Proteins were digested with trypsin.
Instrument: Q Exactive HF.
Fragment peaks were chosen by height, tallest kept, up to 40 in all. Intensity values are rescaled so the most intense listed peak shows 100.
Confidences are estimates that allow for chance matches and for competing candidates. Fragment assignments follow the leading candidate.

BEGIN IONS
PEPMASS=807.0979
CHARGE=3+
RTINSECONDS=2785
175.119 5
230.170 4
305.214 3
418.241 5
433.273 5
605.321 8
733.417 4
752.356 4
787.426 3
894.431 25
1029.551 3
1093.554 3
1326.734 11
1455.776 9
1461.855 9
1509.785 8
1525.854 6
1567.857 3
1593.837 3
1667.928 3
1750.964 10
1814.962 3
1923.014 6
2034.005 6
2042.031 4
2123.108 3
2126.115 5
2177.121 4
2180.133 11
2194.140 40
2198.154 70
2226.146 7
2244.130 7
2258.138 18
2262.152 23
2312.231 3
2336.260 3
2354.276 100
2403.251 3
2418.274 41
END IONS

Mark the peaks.
175.119 y1; 305.214 cleaved tag; 418.241 y4; 433.273 b1; 605.321 b3; 752.356 b4; 787.426 b5-CH4SO; 894.431 y8; 1029.551 b7-CH4SO; 1093.554 b7; 1326.734 y9; 1455.776 y10; 1461.855 b8-CH4SO; 1525.854 b8; 1667.928 y12; 1750.964 y13-CH4SO; 1814.962 y13; 1923.014 y15-CH4SO

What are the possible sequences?
(tmtpro)-QGDM(ox)VLEK(tmtpro)PYSEATAR
ID confidence: 0.99

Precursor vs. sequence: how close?
Compared with the calculated m/z (807.0976), the error amounts to +0.4 ppm.

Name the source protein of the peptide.
AFG3 like matrix AAA peptidase subunit 2 (Afg3l2, F1LN92), residues 679 to 694.